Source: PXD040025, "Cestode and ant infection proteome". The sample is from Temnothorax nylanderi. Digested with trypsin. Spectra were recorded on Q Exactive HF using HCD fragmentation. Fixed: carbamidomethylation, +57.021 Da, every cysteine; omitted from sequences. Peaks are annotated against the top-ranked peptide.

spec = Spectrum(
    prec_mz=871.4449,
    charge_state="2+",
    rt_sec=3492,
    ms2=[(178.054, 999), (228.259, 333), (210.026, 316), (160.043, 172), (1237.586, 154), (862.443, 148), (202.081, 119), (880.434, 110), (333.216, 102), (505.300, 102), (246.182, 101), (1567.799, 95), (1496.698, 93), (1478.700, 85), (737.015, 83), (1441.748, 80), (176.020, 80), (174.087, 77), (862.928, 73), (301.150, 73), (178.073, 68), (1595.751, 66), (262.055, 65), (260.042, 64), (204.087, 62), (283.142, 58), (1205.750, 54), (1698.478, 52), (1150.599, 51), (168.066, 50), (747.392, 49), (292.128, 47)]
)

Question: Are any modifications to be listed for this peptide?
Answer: None to report.

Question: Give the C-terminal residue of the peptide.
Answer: K, that is, lysine.

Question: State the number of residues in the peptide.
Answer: Its length is 15 residues.

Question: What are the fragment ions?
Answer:
* 1237.586 = b10
* 862.443 = b7
* 202.081 = b2
* 880.434 = y8
* 333.216 = y3
* 505.300 = y5
* 246.182 = y2
* 1496.698 = b13
* 1478.700 = b13-H2O
* 1441.748 = y12
* 174.087 = a2
* 862.928 = p-NH3++
* 301.150 = b3
* 1595.751 = b14
* 283.142 = b3-H2O

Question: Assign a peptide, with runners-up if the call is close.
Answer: NSVEYLRPYDTASVK
Probability: 0.99

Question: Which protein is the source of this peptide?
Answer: Proteasome subunit beta (LOC112461896, A0A6J1QKX0, Temnothorax curvispinosus), residues 220 to 234 (not unique: other genes encoding it, 1).

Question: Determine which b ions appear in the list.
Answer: b2, b3, b7, b10, b13 and b14.

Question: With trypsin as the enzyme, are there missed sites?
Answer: None present.